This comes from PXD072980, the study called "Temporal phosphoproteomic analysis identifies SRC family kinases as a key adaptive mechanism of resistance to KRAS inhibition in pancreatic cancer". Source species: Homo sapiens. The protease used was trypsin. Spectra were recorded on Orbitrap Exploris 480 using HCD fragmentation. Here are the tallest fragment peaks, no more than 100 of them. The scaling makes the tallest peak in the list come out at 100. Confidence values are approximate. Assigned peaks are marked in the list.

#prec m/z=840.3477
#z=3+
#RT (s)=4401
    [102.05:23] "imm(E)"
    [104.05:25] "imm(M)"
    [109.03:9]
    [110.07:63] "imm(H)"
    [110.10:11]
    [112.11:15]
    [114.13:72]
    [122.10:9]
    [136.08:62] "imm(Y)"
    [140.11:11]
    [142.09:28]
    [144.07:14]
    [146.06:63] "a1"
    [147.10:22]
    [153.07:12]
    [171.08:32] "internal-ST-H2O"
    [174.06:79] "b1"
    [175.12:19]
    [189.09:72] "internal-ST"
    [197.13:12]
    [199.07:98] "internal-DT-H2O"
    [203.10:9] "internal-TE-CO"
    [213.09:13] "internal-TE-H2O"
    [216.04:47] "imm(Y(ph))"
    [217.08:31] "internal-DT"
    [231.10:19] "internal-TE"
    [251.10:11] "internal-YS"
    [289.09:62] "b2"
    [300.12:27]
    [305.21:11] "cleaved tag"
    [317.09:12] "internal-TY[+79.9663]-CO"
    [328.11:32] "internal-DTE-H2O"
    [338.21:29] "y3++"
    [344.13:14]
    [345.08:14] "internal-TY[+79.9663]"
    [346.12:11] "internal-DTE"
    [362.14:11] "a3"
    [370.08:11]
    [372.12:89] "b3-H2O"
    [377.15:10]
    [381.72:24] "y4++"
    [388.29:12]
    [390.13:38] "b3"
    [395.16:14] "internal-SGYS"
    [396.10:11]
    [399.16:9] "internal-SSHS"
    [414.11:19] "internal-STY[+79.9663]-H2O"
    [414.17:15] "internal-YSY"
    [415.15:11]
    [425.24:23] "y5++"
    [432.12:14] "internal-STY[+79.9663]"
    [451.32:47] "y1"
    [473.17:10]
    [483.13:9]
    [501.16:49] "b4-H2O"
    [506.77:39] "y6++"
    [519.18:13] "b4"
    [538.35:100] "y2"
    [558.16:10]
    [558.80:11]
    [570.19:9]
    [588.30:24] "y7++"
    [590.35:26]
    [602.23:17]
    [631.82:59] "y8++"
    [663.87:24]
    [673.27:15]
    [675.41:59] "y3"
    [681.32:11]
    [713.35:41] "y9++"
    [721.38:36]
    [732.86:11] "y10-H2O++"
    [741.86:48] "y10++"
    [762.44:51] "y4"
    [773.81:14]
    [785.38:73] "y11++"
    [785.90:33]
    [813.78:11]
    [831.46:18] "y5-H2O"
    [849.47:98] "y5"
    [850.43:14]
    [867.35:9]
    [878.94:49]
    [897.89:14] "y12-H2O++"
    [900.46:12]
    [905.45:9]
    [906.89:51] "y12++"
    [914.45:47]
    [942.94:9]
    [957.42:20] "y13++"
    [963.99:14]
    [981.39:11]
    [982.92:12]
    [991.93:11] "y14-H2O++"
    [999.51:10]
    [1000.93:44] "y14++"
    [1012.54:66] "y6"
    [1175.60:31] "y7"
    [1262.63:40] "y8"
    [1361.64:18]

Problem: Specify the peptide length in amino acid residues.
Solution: 18 residues long.

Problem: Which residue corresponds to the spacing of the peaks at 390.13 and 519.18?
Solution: Gap: 129.05 | Match: glutamate (E) | Residue mass: 129.04

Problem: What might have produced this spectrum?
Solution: [+42.0106]-MDTESTY[+79.9663]SGYSYYSSHSK[+304.2071]
Assignment confidence: 0.98
Other contenders: none close

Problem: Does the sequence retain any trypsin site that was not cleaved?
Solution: No.

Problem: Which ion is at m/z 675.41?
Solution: The peak at m/z 675.41 belongs to y3, i.e. the last 3 residues (HSK), charge 1+.

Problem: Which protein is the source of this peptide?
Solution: Vang-like protein 1 (VANGL1, Q8TAA9), residues 1 to 18.